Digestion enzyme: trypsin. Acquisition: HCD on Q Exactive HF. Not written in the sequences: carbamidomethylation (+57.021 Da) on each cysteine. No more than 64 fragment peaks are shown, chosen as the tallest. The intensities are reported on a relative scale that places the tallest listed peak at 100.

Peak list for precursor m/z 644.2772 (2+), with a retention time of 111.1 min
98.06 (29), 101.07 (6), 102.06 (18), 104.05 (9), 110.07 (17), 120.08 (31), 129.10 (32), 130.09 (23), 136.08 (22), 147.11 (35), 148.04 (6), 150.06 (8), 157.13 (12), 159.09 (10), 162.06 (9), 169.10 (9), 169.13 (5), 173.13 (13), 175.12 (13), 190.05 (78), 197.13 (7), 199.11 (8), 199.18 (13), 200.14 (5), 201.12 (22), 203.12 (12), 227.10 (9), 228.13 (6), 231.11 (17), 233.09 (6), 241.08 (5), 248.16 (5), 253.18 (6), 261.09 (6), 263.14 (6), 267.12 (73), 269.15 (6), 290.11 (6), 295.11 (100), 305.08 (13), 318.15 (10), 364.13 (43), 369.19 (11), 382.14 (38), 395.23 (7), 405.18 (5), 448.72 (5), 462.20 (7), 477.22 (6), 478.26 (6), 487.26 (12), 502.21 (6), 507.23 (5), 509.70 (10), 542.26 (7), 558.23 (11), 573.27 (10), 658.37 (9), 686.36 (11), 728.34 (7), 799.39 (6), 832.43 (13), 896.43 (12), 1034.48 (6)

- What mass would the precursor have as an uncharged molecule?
  1286.540 Da, where the mass equals 2 times (m/z − 1.00728).

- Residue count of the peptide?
  Number of residues: 10.

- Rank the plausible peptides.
  1. [Acetyl]-M[Oxidation]DSPAWM[Oxidation]FTK | 0.99

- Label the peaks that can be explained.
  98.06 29 ?
101.07 6 ?
102.06 18 ?
104.05 9 immonium M
110.07 17 ?
120.08 31 immonium F
129.10 32 y1-H2O
130.09 23 y1-NH3
136.08 22 ?
147.11 35 y1
148.04 6 ?
150.06 8 ?
157.13 12 ?
159.09 10 immonium W
162.06 9 a1
169.10 9 ?
169.13 5 ?
173.13 13 ?
175.12 13 ?
190.05 78 b1
197.13 7 ?
199.11 8 ?
199.18 13 ?
200.14 5 ?
201.12 22 ?
203.12 12 ?
227.10 9 ?
228.13 6 ?
231.11 17 ?
233.09 6 ?
241.08 5 b2-CH4SO
248.16 5 y2
253.18 6 ?
261.09 6 ?
263.14 6 ?
267.12 73 ?
269.15 6 ?
290.11 6 ?
295.11 100 ?
305.08 13 b2
318.15 10 ?
364.13 43 ?
369.19 11 ?
382.14 38 ?
395.23 7 y3
405.18 5 ?
448.72 5 y7++
462.20 7 ?
477.22 6 ?
478.26 6 y4-CH4SO
487.26 12 ?
502.21 6 internal PAWM[Oxidation]
507.23 5 ?
509.70 10 ?
542.26 7 y4
558.23 11 ?
573.27 10 ?
658.37 9 ?
686.36 11 ?
728.34 7 y5
799.39 6 y6
832.43 13 y7-CH4SO
896.43 12 y7
1034.48 6 ?

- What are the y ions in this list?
  y1, y2, y3, y4, y5, y6 and y7.

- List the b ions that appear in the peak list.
  b1 and b2.

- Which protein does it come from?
  NADH dehydrogenase [ubiquinone] 1 beta subcomplex subunit 9 (C16A3.5, Q18036, Caenorhabditis elegans), residues 1 to 10.